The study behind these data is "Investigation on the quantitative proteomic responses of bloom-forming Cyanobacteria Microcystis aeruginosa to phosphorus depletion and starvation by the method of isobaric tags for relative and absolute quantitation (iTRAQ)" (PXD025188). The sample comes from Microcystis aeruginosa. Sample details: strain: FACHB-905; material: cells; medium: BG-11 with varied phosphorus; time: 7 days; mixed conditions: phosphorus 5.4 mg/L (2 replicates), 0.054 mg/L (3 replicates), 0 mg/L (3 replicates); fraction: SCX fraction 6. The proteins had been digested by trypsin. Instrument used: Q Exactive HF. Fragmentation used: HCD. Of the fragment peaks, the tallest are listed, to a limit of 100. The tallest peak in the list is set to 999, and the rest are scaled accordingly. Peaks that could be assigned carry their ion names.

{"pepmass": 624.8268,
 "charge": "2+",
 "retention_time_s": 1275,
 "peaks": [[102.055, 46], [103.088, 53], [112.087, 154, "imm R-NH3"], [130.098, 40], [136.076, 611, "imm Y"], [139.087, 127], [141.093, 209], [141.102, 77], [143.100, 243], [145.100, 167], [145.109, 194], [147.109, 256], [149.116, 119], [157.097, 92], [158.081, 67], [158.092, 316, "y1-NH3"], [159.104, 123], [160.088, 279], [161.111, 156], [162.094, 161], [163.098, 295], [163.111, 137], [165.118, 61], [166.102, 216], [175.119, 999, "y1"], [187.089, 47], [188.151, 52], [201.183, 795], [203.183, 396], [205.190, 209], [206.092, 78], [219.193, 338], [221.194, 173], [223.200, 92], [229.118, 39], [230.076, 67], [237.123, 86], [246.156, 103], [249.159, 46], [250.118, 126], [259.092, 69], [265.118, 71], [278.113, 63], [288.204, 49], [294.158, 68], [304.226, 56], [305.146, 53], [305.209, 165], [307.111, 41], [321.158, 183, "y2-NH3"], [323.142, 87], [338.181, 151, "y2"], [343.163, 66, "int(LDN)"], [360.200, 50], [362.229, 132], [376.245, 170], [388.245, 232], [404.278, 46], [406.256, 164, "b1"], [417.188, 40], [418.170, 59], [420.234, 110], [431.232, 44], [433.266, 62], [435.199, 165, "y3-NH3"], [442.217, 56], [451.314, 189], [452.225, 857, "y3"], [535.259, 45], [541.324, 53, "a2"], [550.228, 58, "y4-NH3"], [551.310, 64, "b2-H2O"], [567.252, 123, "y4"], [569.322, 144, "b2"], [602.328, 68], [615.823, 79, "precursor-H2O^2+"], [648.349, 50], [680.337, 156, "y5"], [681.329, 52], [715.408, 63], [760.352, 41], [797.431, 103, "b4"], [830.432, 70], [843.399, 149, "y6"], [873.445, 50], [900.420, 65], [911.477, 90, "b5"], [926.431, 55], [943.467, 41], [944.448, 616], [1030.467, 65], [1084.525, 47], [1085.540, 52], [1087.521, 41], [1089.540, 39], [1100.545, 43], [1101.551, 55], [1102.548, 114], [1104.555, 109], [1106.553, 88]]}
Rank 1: (itraq8)-TYLDNYR
Confidence: confident
PTMs: an iTRAQ 8-plex tag on the N-terminus
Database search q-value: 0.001
Taxon: Microcystis aeruginosa
Precursor neutral mass: 1247.639 Da
Order not fixed by the main ion series: none